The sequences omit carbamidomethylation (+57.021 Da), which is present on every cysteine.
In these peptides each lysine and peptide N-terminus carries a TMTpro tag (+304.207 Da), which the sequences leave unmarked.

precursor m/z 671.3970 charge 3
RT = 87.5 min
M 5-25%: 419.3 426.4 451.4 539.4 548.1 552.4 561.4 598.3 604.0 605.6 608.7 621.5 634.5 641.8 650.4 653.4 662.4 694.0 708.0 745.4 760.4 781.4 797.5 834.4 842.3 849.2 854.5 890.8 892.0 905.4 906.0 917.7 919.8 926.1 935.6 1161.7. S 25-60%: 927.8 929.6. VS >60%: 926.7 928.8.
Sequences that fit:
1. NKPEW[Trp->Kynurenin]FFK 0.90
PTMs: oxidation to kynurenine on W5; Formula: C78[13C]21H149N15[15N]6O22; Theoretical neutral mass: 2011.1713 Da; Mass error: -1.0 ppm; Explained intensity: 26%; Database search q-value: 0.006; Protein: Glutathione S-transferase omega-1 (GSTO1, P78417); Residues: 58-65; Order taken from the database: P3-E4
What each peak is:
419.3: b1
426.4: b2^2
451.4: y1
539.4: b4^2
598.3: y2
634.5: b5^2
708.0: b6^2
745.4: y3
781.4: b7^2
797.5: y7^2
834.4: b2-NH3
935.6: y4
1161.7: y6

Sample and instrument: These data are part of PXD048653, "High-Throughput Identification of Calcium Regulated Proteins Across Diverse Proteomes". The sample was taken from Homo sapiens. The sample: strain: HEK293T; material: cell lysate, soluble fraction after heating; treatment: thermal gradient 42-62 °C (PISA); fraction: 3. Digestion was done with trypsin. Data were collected with CID fragmentation on Orbitrap Eclipse. Fragment tolerance: 0.5 m/z.